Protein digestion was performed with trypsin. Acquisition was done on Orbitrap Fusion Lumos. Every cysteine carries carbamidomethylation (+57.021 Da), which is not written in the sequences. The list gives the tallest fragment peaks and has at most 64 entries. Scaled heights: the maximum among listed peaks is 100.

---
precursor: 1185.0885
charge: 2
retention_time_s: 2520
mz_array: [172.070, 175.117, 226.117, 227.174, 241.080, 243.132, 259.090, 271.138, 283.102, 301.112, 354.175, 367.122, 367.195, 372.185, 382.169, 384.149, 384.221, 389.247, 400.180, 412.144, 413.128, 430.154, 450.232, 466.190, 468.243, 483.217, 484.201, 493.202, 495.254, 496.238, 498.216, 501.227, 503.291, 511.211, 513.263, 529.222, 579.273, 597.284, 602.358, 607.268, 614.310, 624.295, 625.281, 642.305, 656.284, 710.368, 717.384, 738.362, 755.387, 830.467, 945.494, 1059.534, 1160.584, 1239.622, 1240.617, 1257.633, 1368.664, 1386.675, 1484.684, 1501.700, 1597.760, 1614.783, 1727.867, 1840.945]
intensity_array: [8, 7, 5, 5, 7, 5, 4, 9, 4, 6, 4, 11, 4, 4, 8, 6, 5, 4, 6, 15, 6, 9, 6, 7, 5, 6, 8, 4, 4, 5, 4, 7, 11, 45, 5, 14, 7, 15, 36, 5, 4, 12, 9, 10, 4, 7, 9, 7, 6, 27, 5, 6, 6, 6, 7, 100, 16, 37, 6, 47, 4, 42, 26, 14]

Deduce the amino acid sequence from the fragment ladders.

Precursor m/z 1185.0885, charge 2+, neutral mass 2368.162 Da.

Starting from water plus a proton (19.018), the y series reads from the C-terminus:
y1 175.117: +156.099 = R
y3 389.247: +214.130 = a gap that could be L/I + T
y4 503.291: +114.044 = N
y5 602.358: +99.067 = V
y6 717.384: +115.026 = D
y7 830.467: +113.083 = L/I
y8 945.494: +115.027 = D
y9 1059.534: +114.040 = N
y10 1160.584: +101.050 = T
y11 1257.633: +97.049 = P
y12 1386.675: +129.042 = E
y13 1501.700: +115.025 = D
y14 1614.783: +113.083 = L/I
y15 1727.867: +113.084 = L/I
y16 1840.945: +113.078 = L/I
Taking the last y ion from MH+ leaves 528.22 = a stretch that the mass alone does not identify

For the b series, read from the N-terminus and start from a proton (1.007):
b2 259.090: +258.083 = tentatively E + E
b4 430.154: +171.064 = a gap that could be G + N
b5 529.222: +99.068 = V
b6 642.305: +113.083 = L/I
b7 755.387: +113.082 = L/I

Combined: [gap 258.083][gap 171.064]VLLLDEPTNDLDVN[gap 214.130]R. These steps give only the mass of each gap. I and L are not distinguished.

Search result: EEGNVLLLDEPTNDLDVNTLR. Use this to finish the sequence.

258.083 Da is EE, whose residues add up to 258.085.
171.064 Da is GN, whose residues add up to 171.064.
214.130 Da is TL, whose residues add up to 214.132.
Total: 2368.176 Da calculated, 2368.162 Da from the precursor.

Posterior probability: 99%
Explained peaks: 172.070 = int. GN, 175.117 = y1, 227.174 = int. LL, 241.080 = b2-H2O, 259.090 = b2, 271.138 = int. GNV, 283.102 = int. EGN-H2O, 301.112 = int. EGN, 384.221 = int. GNVL, 389.247 = y3, 400.180 = int. EGNV, 412.144 = b4-H2O, 413.128 = b4-NH3, 430.154 = b4, 501.227 = a5, 503.291 = y4, 511.211 = b5-H2O, 529.222 = b5, 602.358 = y5, 614.310 = a6, 624.295 = b6-H2O, 625.281 = b6-NH3, 642.305 = b6, 656.284 = int. PTNDLD, 717.384 = y6, 738.362 = b7-NH3, 755.387 = b7, 830.467 = y7, 945.494 = y8, 1059.534 = y9, 1160.584 = y10, 1239.622 = y11-H2O, 1240.617 = y11-NH3, 1257.633 = y11, 1368.664 = y12-H2O, 1386.675 = y12, 1484.684 = y13-NH3, 1501.700 = y13, 1597.760 = y14-NH3, 1614.783 = y14, 1727.867 = y15, 1840.945 = y16